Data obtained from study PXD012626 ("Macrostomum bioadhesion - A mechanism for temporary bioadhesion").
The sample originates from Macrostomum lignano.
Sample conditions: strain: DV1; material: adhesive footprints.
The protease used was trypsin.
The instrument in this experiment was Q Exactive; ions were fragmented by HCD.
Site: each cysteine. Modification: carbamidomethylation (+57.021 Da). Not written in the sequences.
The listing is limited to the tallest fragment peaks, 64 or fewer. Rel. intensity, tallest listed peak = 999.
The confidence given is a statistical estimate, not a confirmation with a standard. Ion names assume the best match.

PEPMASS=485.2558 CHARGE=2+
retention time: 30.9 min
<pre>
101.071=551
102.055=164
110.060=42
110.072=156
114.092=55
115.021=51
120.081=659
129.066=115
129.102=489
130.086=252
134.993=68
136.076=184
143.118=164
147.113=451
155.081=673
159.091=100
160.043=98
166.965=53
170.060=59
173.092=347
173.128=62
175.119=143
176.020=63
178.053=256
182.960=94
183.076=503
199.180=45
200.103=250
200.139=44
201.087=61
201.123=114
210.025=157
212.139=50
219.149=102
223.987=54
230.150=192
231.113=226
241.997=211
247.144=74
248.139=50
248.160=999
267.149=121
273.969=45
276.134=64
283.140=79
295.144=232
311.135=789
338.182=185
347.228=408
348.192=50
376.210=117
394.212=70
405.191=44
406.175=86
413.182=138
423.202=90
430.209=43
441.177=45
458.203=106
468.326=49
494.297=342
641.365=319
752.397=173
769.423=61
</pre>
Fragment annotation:
y1	147.11
y2	248.16
y3	347.23
y4	494.30
y5	641.37
y6	769.42
b2	201.09
y1-H2O	129.10
y1-NH3	130.09
y2-H2O	230.15
y6-NH3	752.40
y6-H2O 2+	376.21
b2-H2O	183.08
b3-H2O	311.14
b4-H2O	458.20
a1	102.06
a2	173.09
int VT-CO	173.13
int AQ	200.10
int VT	201.12
int FV-CO	219.15
int FV	247.14
int QF-CO	248.14
int FF-CO	267.15
int QF	276.13
int FF	295.14
int FVT	348.19
int FFV	394.21
int QFF	423.20
Imm-Q	101.07
Imm-F	120.08
Putative IDs:
* EAQFFVTK [almost certain]
Modifications: none; Calculated mass: 968.4967 Da; Error: +0.3 ppm; Intensity explained: 68%; Backbone bonds with an ion: 6 of 7; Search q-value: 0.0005; Precursor neutral mass: 968.497 Da; Residues whose order the peaks leave open: E1-A2